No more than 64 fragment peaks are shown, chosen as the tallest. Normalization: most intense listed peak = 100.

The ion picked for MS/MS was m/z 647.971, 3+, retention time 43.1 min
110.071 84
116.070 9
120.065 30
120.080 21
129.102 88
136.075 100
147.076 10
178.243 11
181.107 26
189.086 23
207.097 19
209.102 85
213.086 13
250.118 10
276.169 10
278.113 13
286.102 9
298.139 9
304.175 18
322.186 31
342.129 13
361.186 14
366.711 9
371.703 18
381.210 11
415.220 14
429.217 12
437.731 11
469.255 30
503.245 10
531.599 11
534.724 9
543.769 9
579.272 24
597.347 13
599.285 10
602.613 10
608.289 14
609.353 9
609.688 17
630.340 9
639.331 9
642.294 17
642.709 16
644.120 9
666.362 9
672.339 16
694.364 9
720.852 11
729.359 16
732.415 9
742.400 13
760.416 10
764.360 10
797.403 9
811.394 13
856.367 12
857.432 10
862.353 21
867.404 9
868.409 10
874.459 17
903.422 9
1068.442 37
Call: HALFKYNPDEKNYDST
ID confidence: almost certain, 99%
Order taken from the database: H1-A2, P8-D9, Y13-D14
Annotation: imm H at 110.071, y1 at 120.065, imm F at 120.080, imm Y at 136.075, a2 at 181.107, y2-H2O at 189.086, y2 at 207.097, b2 at 209.102, internal-PD at 213.086, internal-YN-CO at 250.118, internal-FK at 276.169, internal-YN at 278.113, b3-H2O at 304.175, b3 at 322.186, internal-PDE at 342.129, b6-H2O²⁺ at 371.703, b7-NH3²⁺ at 429.217, b7²⁺ at 437.731, b4 at 469.255, y9²⁺ at 534.724, b9²⁺ at 543.769, b5 at 597.347, b10-H2O²⁺ at 599.285, b10²⁺ at 608.289, prec-NH3³⁺ at 642.294, b11²⁺ at 672.339, b12-NH3²⁺ at 720.852, b12²⁺ at 729.359, a6 at 732.415, b6-H2O at 742.400, b6 at 760.416, y7 at 856.367, b7-NH3 at 857.432, y14²⁺ at 867.404, b14²⁺ at 868.409, b7 at 874.459, y9 at 1068.442

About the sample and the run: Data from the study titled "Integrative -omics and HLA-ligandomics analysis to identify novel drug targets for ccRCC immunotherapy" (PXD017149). The origin of the sample is Homo sapiens. Sample details: material: tumor tissue; clinical group: clear cell renal cell carcinoma; extract: HLA class II peptides (Tü39 and L243 immunoprecipitation). Protease: none. Mass spectrometer: LTQ Orbitrap. Fragmentation method: HCD.